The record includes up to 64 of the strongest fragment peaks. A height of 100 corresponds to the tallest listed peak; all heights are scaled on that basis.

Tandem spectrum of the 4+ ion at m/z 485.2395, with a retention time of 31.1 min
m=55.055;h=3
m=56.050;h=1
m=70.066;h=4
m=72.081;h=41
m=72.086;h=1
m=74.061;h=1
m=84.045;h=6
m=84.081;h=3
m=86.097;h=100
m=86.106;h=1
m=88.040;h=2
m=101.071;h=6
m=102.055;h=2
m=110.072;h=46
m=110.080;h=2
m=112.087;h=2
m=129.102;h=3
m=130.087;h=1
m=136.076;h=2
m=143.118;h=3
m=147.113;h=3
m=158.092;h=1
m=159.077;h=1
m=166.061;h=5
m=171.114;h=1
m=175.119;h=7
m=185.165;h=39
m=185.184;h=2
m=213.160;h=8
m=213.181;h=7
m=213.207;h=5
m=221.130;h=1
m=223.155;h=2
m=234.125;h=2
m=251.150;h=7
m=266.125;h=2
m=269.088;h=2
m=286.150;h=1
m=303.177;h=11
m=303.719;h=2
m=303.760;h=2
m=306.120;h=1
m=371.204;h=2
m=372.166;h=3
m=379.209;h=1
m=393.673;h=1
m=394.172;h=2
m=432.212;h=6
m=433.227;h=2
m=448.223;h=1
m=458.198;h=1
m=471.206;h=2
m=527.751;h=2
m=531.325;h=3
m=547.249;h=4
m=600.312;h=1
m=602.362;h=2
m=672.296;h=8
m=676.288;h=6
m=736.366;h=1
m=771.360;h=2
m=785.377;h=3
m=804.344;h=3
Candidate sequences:
1. LVADDRVDIHQEDEQR (prob. 99%)
Molecular formula: C79H128N26O31 | Theoretical neutral mass: 1936.9239 Da | Error: +2.6 ppm | Explained intensity: 78% | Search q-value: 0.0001 | Protein match: HPr kinase/phosphorylase (hprK, A0A3F3H8E9) | Species: Fructobacillus tropaeoli | Observed mass: 1936.929 Da | Stretches of unproven order: L1-V2, A3-D8
Peak assignments: 72.08 = imm(V), 84.05 = imm(E-18), 86.10 = imm(L/I), 88.04 = imm(D), 101.07 = imm(Q), 102.06 = imm(E), 110.07 = imm(H), 112.09 = imm(R-17), 143.12 = int(VA-28), 158.09 = y1-17, 171.11 = int(VA), 175.12 = y1, 185.17 = a2, 213.16 = b2, 223.16 = int(IH-28), 251.15 = int(IH), 266.13 = int(HQ), 286.15 = y2-17, 303.18 = y2, 371.20 = int(DRV), 379.21 = int(IHQ), 393.67 = y6-18(2+), 432.21 = y3, 458.20 = int(ADDR), 471.21 = y7(2+), 527.75 = y8(2+), 547.25 = y4, 676.29 = y5, 804.34 = y6

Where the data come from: This sample is of Fructobacillus tropaeoli origin. Experimental condition: strain: CRL 2034; material: cell-free extract; medium: MRSf; time: 24 h growth; extract: size-exclusion chromatography selenium peak fraction, trypsin digest. Proteins were cut into peptides with trypsin. How were the spectra acquired? On Q Exactive HF, using HCD.